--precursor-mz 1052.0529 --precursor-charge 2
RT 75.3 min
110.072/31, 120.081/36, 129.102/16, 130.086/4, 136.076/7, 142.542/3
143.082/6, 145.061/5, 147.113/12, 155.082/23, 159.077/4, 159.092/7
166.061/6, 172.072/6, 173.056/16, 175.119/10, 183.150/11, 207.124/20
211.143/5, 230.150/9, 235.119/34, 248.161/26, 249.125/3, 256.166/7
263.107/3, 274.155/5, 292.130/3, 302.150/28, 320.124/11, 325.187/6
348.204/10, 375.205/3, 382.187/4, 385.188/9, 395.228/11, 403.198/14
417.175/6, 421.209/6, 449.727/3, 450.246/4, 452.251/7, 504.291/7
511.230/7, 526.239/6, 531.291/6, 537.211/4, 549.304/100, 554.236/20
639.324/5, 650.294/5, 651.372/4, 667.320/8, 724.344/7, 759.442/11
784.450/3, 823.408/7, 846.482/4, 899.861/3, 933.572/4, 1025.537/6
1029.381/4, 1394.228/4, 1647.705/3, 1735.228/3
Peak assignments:
  110.072 imm(H)
  120.081 imm(F)
  129.102 y1-H2O
  130.086 y1-NH3
  145.061 a1
  147.113 y1
  155.082 int(PG)
  173.056 b1
  183.150 int(PI-CO)
  207.124 int(PH-CO)
  211.143 int(PI)
  230.150 y2-H2O
  235.119 int(PH)
  248.161 y2
  249.125 int(FT)
  292.130 a2
  302.150 int(PGF)
  320.124 b2
  348.204 int(PHL)
  382.187 int(FPH)
  395.228 y3
  403.198 int(PGFT)
  417.175 b3
  421.209 int(VFSS)
  452.251 y4
  504.291 int(PHLGV)
  526.239 a4
  531.291 y5-H2O
  549.304 y5
  554.236 b4
  639.324 a5
  667.320 b5
  724.344 b6
  759.442 y7
  823.408 b7
Best candidate: [Carbamyl]-EFPHLGVFSSLSPIPGFTK
Confidence: very high
Competing matches: none
Mods: carbamylation on the N-terminus
Chemical formula: C100H147N23O27
Theoretical neutral mass: 2102.0837 Da
Share of listed intensity explained: 79%
Backbone bonds with an ion: 13 of 18
Taxon: Homo sapiens

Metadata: The sample is from Homo sapiens. Experimental condition: clinical group: histologically normal; time: adult; material: monocytes; extract: basic reversed-phase peptide fractionation; method: basic reversed-phase fractionation, LTQ Orbitrap Velos; fraction: 03. Digested with trypsin. The technique used to fragment the peptides was HCD.